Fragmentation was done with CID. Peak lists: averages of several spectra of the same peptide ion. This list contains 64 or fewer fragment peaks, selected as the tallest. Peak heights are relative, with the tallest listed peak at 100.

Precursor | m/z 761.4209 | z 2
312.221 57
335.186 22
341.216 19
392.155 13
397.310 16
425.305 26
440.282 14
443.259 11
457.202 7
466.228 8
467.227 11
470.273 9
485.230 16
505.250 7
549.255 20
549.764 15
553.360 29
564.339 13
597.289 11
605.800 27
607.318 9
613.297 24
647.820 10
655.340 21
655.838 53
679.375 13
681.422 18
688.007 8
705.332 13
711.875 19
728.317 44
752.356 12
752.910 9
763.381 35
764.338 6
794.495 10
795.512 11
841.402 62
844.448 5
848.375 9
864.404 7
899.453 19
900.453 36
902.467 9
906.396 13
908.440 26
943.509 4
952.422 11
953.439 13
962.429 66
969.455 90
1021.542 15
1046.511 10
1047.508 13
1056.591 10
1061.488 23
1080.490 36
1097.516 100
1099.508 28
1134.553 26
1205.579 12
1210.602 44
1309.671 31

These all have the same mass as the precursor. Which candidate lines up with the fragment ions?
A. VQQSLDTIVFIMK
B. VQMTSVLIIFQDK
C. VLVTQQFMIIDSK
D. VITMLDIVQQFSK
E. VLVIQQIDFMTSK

VLVIQQIDFMTSK, listed as E.

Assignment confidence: high
Labelled peaks: y9 at 1097.516, y8 at 969.455, y7 at 841.402, b3 at 312.221, y6 at 728.317, y10 at 1210.602, y9-NH3 at 1080.490, y11 at 1309.671, b5 at 553.360, y10++ at 605.800, b4 at 425.305, y5 at 613.297, y3 at 335.186, y11++ at 655.340, y9++ at 549.255, y12++ at 711.875, int VIQ at 341.216, b6 at 681.422, y8++ at 485.230, a4 at 397.310, y9++ iso1 at 549.764, y8-NH3 iso1 at 953.439, y8-NH3 at 952.422, y10-NH3++ at 597.289, b7 at 794.495, b9 at 1056.591, precursor-NH3++ at 752.910, y4 at 466.228